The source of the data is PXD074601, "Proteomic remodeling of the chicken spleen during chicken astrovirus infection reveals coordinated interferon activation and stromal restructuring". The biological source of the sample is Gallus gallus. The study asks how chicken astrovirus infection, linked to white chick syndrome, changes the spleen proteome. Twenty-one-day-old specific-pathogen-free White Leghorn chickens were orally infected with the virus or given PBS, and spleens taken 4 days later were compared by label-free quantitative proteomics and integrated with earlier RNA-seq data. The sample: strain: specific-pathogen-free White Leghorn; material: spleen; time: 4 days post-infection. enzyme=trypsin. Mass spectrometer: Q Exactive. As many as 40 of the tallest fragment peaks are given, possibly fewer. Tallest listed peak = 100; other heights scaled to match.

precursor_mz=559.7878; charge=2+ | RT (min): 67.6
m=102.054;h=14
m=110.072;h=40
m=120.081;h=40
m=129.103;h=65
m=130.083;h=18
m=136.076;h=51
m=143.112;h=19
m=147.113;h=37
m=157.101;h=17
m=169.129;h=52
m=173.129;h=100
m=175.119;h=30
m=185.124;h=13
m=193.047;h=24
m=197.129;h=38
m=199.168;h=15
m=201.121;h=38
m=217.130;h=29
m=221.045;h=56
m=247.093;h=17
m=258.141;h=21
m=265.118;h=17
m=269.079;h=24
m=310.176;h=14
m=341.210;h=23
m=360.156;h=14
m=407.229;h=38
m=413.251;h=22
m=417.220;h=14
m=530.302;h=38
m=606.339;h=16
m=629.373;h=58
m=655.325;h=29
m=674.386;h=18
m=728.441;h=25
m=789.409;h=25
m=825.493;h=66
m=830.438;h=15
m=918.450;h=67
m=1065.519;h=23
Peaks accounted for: y1 175.119, y5 674.386, y6 789.409, y7 918.450, b2 201.121, a2 173.129, immonium E 102.054
Candidate: TVEDLEKER
Estimated probability: 0.98
Next best: none in contention
Modified residues: none; Molecular formula: C46H79N13O19; Precursor error: -0.4 ppm; Bonds covered: 4 of 8; Source protein: Microtubule-associated protein RP/EB family member 1 (MAPRE1, Q5ZLC7); Position in protein: 196-204; Organism: Gallus gallus; Specificity: one end was not made by the enzyme